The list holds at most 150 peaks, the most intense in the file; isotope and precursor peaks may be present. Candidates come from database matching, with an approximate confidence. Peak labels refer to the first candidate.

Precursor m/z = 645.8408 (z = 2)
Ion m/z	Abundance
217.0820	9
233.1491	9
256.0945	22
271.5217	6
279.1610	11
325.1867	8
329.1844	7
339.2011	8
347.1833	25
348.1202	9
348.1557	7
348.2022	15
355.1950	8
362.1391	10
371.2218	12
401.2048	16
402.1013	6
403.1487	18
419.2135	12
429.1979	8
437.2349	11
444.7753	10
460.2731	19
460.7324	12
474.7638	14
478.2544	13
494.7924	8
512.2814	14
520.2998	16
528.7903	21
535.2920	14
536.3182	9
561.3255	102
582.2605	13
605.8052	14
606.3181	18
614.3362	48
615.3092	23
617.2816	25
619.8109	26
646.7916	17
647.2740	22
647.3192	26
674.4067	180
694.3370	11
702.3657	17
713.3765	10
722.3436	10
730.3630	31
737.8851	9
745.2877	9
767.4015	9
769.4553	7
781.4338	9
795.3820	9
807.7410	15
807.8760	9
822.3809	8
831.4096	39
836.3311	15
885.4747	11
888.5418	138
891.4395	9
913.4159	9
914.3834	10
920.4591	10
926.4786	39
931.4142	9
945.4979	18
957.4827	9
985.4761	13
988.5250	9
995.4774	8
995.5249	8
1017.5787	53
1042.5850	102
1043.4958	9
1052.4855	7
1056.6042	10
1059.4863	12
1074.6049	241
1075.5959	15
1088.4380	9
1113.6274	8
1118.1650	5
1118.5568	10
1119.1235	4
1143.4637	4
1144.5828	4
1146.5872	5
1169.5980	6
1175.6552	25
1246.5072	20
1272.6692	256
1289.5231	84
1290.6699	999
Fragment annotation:
mz,ion
460.2731,y4
561.3255,y5 +T
674.4067,y6 +L
888.5418,y7 +K[+86.0368]
444.7753,y7++
1017.5787,y8 +E
1074.6049,y9 +G
1175.6552,y10 +T
217.0820,b2 +DT
403.1487,b4 +GE
617.2816,b5 +K[+86.0368]
730.3630,b6 +L
831.4096,b7 +T
1144.5828,b10 +IAE
329.1844,y3-H2O
1056.6042,y9-H2O
256.0945,b3-H2O
926.4786,b8-H2O
702.3657,a6
401.2048,internal GEK[+86.0368]
First choice: DTGEK[+86.0368]LTIAEK
Probability correct: 90%
PTMs: hydroxyisobutyrylation on K5 | Elemental formula: C55H95N13O22 | Error: -3.4 ppm | Explained intensity: 30% | Bond coverage: 8 of 10 | Protein: Bifunctional glutamate/proline--tRNA ligase (Eprs1, Q8CGC7)

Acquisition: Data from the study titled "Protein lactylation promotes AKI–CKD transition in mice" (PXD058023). The sample was prepared from Mus musculus. Experimental condition: material: kidney. The sample was digested using trypsin. The spectra were recorded on timsTOF Pro. Fragment m/z values are singly charged equivalents where a charge could be assigned, and as recorded otherwise.